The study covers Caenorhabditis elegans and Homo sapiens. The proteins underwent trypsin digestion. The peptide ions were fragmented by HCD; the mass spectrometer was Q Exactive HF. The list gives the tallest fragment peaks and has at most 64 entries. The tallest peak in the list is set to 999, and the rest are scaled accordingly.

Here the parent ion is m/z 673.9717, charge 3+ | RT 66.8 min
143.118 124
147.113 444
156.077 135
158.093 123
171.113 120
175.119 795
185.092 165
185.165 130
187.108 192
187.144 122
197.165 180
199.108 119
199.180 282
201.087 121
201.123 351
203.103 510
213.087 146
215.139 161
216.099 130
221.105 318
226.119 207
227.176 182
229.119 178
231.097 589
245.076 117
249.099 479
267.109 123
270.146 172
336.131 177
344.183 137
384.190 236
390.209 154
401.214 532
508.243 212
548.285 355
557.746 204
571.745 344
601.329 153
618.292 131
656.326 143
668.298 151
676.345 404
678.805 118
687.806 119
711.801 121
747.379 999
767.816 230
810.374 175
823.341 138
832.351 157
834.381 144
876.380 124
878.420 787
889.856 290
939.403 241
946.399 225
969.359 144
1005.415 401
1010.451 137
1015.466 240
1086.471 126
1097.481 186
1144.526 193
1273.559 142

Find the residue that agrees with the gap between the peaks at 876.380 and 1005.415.
A difference of 129.035 is observed; it matches glutamate (E), residue mass 129.043.

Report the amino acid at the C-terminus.
That is arginine (R).

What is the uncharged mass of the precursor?
The neutral mass is 2018.893 Da, from (m/z − 1.00728) × 3.

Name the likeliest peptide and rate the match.
KLDEC(cam)TEEHMAQFPER, probability 0.99

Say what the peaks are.
y1-NH3 158.09, y1 175.12, internal LD-CO 201.12, internal TE-CO 203.10, internal TE-H2O 213.09, internal LD 229.12, internal TE 231.10, internal DE 245.08, internal EH-H2O 249.10, internal EH 267.11, y3-NH3 384.19, y3 401.21, y8^2 508.24, y4 548.29, b9^2 571.75, p-NH3^3 668.30, y5 676.35, y11-H2O^2 678.81, y11^2 687.81, y6 747.38, y12^2 767.82, y13-H2O^2 823.34, y13^2 832.35, b7 876.38, y7 878.42, y14^2 889.86, y15^2 946.40, b8 1005.42, p^2 1010.45, y8 1015.47, y9 1144.53, y10 1273.56

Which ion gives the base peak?
The annotation at m/z 747.379 is y6, which stands for the last 6 residues (AQFPER), charge 1+.